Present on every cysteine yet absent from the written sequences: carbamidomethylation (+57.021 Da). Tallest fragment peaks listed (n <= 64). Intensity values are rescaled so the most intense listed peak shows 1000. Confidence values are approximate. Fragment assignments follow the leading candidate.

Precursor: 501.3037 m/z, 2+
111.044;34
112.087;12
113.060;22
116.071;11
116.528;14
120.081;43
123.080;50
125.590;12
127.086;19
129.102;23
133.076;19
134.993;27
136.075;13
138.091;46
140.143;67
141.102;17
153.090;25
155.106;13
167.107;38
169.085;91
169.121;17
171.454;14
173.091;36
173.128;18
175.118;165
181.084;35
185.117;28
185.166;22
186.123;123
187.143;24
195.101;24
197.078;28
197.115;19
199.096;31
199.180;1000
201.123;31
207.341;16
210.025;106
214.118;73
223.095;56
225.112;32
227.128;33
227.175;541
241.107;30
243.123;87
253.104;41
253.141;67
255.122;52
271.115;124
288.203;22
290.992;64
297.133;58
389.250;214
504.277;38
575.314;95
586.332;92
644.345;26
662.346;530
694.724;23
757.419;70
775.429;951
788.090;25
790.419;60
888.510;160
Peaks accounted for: y1 +R (175.118), y2 +L (288.203), y3 +T (389.250), y4 +D (504.277), y5 +A (575.314), y6 +S (662.346), y7 +L (775.429), y8 +L (888.510), b2 +IL (227.175), y7-H2O (757.419), a2 (199.180), LS-CO internal (173.128), LS internal (201.123), imm(R-NH3) (112.087)
Proposed sequence: ILLSADTLR
Probability correct: 99%
Elemental formula: C44H80N12O14
Error: +1.1 ppm
Share of listed intensity explained: 65%
Bonds covered: 8 of 8
Protein: Uncharacterized protein (Synpcc7942_0422, Q31R65)
Position in protein: 135-143
Species: Synechococcus elongatus
Neutral mass: 1000.593 Da
Residues the ladder does not order: none

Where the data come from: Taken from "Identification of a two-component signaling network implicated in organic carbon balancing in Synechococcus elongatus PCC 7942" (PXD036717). The sample originates from Synechococcus elongatus PCC 7942 = FACHB-805. Experimental condition: strain: PCC 7942; material: cells; genotype: sucrose export strain (CscB-SPS); extract: streptavidin-enriched biotinylated proteins; comparison: ManS-APEX2 bait versus parent strain without fusion. The protein sample was treated with trypsin for digestion. The measurements were made on Q Exactive. Note that fragments of known charge are reported as if singly charged.